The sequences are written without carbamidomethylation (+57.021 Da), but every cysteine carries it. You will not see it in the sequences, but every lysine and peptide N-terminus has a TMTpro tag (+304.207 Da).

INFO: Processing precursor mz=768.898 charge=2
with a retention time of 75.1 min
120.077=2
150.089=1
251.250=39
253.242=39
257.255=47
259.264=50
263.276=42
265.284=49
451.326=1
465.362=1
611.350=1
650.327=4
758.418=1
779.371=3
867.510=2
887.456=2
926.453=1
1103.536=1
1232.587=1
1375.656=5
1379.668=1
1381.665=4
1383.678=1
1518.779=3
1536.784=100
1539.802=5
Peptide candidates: {"ETDEFCK": 0.90}
Elemental formula: C54[13C]14H107N11[15N]4O22S
Explained intensity: 28%
Cleavages seen: 5 of 6
Observed mass: 1535.781 Da
Order not shown by the fragments: T2-D3
Fragment assignments: precursor = 1536.784, b3 = 650.327, b4 = 779.371, y4 = 887.456, y6 = 1103.536, b5 = 926.453, y1 = 451.326, y2 = 611.350, y3 = 758.418

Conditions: Sample source (organism): Cricetulus griseus. The sample: run type: fraction series; strain: CHO-K1 GS; material: cells; extract: tryptic peptides, high pH reversed-phase fraction; fraction: fraction 1. Cleavage enzyme: trypsin. The instrument in this experiment was timsTOF Pro.